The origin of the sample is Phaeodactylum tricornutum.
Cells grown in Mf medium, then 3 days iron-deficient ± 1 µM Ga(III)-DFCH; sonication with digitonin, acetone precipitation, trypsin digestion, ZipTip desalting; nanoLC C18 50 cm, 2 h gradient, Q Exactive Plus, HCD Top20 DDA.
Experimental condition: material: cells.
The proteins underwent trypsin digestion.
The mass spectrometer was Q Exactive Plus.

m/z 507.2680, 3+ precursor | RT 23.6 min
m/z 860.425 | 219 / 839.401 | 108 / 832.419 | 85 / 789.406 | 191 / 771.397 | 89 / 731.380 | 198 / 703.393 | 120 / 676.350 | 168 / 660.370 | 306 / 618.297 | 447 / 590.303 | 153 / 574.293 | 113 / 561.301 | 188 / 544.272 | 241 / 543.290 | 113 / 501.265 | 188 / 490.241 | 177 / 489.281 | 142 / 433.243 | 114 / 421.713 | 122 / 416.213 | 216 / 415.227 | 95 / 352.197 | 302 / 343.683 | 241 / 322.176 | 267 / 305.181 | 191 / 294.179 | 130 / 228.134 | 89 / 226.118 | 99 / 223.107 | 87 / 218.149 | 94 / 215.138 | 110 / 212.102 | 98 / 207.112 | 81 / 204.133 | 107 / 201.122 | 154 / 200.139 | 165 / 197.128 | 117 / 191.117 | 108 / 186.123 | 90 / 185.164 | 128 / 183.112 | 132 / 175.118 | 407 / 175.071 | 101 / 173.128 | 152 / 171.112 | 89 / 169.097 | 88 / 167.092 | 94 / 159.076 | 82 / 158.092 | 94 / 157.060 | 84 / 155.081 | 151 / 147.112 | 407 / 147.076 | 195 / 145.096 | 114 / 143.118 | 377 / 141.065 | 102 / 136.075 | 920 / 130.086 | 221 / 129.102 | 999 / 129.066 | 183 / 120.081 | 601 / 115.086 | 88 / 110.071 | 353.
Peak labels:
ion	m/z
y1 +K	147.112
y3 +GT	305.181
y4 +Q	433.243
y5 +Q	561.301
y6 +V	660.370
y7 +E	789.406
b4	490.241
b5 +Q	618.297
b6 +L	731.380
b7 +E	860.425
b9++ +VQ	544.272
y1-H2O	129.102
y1-NH3	130.086
y4-H2O	415.227
y4-NH3	416.213
y5-H2O	543.290
y6-NH3++	322.176
y7-H2O	771.397
b7-H2O++	421.713
a2	191.117
a5	590.303
parent-H2O+++	501.265
imm(F)	120.081
Likeliest peptide: AFRDQLEVQQGTK 0.98
Formula: C65H106N20O22
Bonds covered: 8 of 12
Organism: Phaeodactylum tricornutum